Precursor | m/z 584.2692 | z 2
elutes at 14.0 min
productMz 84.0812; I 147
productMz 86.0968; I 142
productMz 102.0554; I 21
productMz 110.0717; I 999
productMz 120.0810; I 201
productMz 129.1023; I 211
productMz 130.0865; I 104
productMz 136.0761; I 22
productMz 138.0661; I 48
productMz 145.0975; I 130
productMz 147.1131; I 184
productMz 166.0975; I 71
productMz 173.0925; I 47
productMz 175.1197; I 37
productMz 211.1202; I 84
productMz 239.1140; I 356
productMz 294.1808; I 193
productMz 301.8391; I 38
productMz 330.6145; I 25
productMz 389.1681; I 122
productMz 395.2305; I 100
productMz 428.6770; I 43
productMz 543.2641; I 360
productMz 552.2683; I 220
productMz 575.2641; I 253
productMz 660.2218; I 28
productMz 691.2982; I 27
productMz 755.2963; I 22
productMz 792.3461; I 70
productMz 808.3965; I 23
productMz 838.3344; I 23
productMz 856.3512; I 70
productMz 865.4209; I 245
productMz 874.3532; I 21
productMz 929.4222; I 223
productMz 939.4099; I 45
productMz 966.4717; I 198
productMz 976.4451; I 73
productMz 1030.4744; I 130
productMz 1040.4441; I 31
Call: HTGC[+57.0215]GM[+15.9949]LTFK
Confidence: very high, 99%
Runners-up: nothing close
Modified residues: carbamidomethylation on C4 and oxidation on M6; Precursor mass error: +2.2 ppm; Backbone bonds with an ion: 6 of 9; Neutral mass: 1166.524 Da
Peaks accounted for: {"84.0812": "immonium K-NH3", "86.0968": "immonium L/I", "110.0717": "immonium H", "120.0810": "immonium F", "129.1023": "y1-H2O", "130.0865": "y1-NH3", "147.1131": "y1", "211.1202": "a2", "239.1140": "b2", "294.1808": "y2", "330.6145": "b6++", "395.2305": "y3", "428.6770": "b8-H2O++", "552.2683": "prec-CH4SO++", "575.2641": "prec-H2O++", "660.2218": "b6", "755.2963": "b7-H2O", "856.3512": "b8-H2O", "865.4209": "y8-CH4SO", "874.3532": "b8", "929.4222": "y8", "966.4717": "y9-CH4SO", "1030.4744": "y9"}

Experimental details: Sample organism: Sordaria macrospora. Sample conditions: strain: R19027 (wild type); genotype: wild type; genome: PRJNA391581; material: mycelium; time: 7 days; medium: BMM liquid medium; method: trypsin digestion, pH 8. Digest: trypsin.